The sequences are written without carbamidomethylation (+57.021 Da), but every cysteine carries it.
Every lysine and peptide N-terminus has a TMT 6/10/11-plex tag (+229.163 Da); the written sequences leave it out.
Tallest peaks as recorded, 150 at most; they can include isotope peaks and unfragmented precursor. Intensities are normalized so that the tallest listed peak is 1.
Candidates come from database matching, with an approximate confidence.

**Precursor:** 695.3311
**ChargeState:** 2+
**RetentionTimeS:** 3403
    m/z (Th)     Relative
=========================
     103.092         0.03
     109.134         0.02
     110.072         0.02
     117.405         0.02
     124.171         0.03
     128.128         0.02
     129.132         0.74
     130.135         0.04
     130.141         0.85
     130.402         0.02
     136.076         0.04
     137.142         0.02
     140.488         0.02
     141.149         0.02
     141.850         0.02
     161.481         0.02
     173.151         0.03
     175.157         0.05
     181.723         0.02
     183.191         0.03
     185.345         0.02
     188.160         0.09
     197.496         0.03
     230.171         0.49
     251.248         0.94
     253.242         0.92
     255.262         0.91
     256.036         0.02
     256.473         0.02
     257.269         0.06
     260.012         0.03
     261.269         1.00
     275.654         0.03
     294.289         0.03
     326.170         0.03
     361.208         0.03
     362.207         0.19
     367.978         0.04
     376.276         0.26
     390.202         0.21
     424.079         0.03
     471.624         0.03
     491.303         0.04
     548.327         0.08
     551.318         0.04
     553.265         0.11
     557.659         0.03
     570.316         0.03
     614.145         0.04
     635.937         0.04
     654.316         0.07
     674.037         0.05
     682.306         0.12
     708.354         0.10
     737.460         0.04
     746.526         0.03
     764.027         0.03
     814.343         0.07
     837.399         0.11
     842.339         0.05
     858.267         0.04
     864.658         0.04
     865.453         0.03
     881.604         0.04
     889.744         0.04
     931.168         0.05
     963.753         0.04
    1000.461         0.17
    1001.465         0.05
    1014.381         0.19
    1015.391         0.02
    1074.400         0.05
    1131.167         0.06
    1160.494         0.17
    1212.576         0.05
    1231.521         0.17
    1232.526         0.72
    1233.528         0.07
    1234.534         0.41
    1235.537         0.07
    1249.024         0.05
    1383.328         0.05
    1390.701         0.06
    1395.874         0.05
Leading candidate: CYECGDK
Confidence: very strong
Alternatives: nothing close
Matched intensity: 36% | Bonds covered: 6 of 6 | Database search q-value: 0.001 | Protein match: Splicing factor, arginine/serine-rich 7 (MGAL_10B074313, A0A8B6DCD8) | Position in protein: 156-162 | Order not fixed by the main ion series: none
Identified fragments: 130.141: reporter ion | 129.132: reporter ion | 230.171: cleaved tag | 376.276: y1 | 390.202: b1 | 1014.381: b6 | 362.207: a1 | 1000.461: y6 | 682.306: b3 | 553.265: b2 | 837.399: y5 | 708.354: y4 | 548.327: y3 | 814.343: a4 | 654.316: a3 | 1001.465: y6 isotope | 842.339: b4 | 136.076: imm Y | 130.135: reporter ion | 491.303: y2 | 128.128: reporter ion | 1015.391: b6 isotope

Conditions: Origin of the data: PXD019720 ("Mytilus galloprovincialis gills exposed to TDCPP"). Derived from Mytilus galloprovincialis. Conditions of this sample: run type: fraction series; material: gills; mixed conditions: control, solvent control (acetone) and TDCPP 10 µg/L at 7 and 28 days; extract: high pH reversed-phase peptide fraction; fraction: fraction 2. Proteolysis was carried out with trypsin. Instrument used: LTQ Orbitrap Elite.